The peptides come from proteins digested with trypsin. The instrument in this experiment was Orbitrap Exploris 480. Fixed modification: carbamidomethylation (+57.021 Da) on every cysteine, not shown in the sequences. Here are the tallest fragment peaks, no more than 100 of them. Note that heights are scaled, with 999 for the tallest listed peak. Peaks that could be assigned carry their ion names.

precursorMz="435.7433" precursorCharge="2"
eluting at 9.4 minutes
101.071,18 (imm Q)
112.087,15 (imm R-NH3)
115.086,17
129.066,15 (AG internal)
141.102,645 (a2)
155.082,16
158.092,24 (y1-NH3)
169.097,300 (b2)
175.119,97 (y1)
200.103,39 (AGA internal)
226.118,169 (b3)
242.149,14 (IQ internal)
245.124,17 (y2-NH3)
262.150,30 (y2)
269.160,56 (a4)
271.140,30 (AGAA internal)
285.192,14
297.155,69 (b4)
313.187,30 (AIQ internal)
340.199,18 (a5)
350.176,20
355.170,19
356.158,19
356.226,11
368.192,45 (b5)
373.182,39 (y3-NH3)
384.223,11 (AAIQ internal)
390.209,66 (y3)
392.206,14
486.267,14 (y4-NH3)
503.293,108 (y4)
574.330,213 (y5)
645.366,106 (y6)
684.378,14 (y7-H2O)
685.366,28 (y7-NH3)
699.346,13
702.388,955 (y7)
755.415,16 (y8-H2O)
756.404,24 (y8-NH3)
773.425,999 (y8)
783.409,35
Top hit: PAGAAIQSR
Match probability: 99%
Theoretical neutral mass: 869.4719 Da
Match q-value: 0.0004
Measured neutral mass: 869.472 Da
Peptide ends: one end was not made by the enzyme